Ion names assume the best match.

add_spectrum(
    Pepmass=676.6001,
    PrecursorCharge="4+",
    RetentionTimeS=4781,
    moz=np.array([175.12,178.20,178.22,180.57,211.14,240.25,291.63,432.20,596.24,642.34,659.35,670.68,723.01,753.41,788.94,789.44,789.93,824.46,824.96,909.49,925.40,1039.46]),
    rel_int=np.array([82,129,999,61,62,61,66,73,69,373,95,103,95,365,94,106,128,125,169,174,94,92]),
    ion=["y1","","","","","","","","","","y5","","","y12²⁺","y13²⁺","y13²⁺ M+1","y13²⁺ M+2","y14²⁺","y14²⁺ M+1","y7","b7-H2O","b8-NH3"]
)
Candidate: EK[GG]PEEESLAAPTWLVHLQQVER [0.90]
Formula: C119H187N33O39
Theoretical neutral mass: 2702.3664 Da
Source protein: Protein transport protein Sec16A (SEC16A, O15027)
Measured neutral mass: 2702.371 Da
Order not shown by the fragments: E1-L8, P11-V15, H16-L17, Q18-E21

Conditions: The sample comes from Homo sapiens. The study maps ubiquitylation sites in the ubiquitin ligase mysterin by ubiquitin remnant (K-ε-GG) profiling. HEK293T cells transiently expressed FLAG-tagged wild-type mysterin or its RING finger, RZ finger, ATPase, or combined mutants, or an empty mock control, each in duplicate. Recorded for this sample: strain: HEK293T; material: cells; genotype: mysterin RZ finger mutant (H4509A) overexpression; extract: K-ε-GG ubiquitin remnant peptide enrichment. Enzyme: trypsin. Setup: Orbitrap Fusion Lumos, HCD.